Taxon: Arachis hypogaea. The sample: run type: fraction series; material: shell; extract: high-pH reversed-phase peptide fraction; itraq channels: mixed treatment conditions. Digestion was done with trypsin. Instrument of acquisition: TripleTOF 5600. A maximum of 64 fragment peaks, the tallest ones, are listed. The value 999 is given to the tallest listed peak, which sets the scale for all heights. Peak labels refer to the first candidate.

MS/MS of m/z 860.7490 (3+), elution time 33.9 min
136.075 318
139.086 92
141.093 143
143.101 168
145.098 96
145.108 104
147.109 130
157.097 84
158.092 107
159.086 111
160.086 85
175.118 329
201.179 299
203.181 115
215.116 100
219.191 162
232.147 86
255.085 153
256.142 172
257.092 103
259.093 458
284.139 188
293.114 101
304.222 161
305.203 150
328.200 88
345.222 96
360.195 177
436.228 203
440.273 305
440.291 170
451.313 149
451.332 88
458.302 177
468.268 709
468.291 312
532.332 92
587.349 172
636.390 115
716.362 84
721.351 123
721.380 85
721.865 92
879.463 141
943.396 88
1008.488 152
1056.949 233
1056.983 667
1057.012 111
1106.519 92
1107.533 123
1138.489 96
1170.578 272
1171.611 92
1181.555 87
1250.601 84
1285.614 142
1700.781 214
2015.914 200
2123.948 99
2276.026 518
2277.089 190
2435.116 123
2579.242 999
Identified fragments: [(175.118, "y1+ +R"), (345.222, "y3+ +LG"), (458.302, "y4+ +L"), (587.349, "y5+ +E"), (879.463, "y7+ +YE"), (1170.578, "y9+ +YQ"), (1285.614, "y10+ +D"), (721.351, "y11++ +R"), (1700.781, "y14+ +GSD"), (2015.914, "y16+ +WE"), (1056.983, "y17++ +P"), (468.268, "b1+ +[iTRAQ8plex]-Y"), (158.092, "y1-NH3+"), (215.116, "y2-NH3+"), (328.200, "y3-NH3+"), (440.273, "a1+"), (136.075, "Y immonium")]
Rank 1: [iTRAQ8plex]-YPWEGSDRDYQYEELLGR (99%)
Modified residues: an iTRAQ 8-plex tag on the N-terminus | Elemental formula: C109[13C]7H166N29[15N]O37 | Error: +0.6 ppm | Explained intensity: 35% | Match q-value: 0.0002 | Residues whose order the peaks leave open: W3-E4, G5-D7, Y10-Q11, Y12-E13, L16-G17